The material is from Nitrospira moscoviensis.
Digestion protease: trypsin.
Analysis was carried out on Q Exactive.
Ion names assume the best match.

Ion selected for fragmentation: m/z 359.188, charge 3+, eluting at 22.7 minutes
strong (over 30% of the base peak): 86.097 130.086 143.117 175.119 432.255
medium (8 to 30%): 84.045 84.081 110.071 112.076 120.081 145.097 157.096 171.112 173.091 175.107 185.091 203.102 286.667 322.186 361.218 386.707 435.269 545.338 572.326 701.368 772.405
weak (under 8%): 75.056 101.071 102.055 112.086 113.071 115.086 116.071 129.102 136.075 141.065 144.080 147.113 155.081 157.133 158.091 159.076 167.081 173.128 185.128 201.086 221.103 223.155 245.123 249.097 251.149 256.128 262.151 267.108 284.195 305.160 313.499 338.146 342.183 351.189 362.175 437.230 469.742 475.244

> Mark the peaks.
ion	m/z
y_1	175.119
y_2	322.186
y_3	435.269
y_4	572.326
y_4^2+	286.667
y_5	701.368
y_5^2+	351.189
y_6	772.405
y_6^2+	386.707
y_7^2+	437.230
b_2	203.102
y_1-17	158.091
y_2-17	305.160
y_5-18^2+	342.183
b_2-18	185.091
a_2	175.107
internal-TA-28	145.097
internal-TA-18	155.081
internal-TA	173.091
internal-AE	201.086
internal-HL-28	223.155
internal-EH-18	249.097
internal-HL	251.149
internal-EH	267.108
internal-AEH	338.146
imm. E-18	84.045
imm. L/I	86.097
imm. E	102.055
imm. H	110.071
imm. R-17	112.086
imm. F	120.081

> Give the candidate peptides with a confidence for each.
TTTAEHLFR - 99%

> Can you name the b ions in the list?
b2.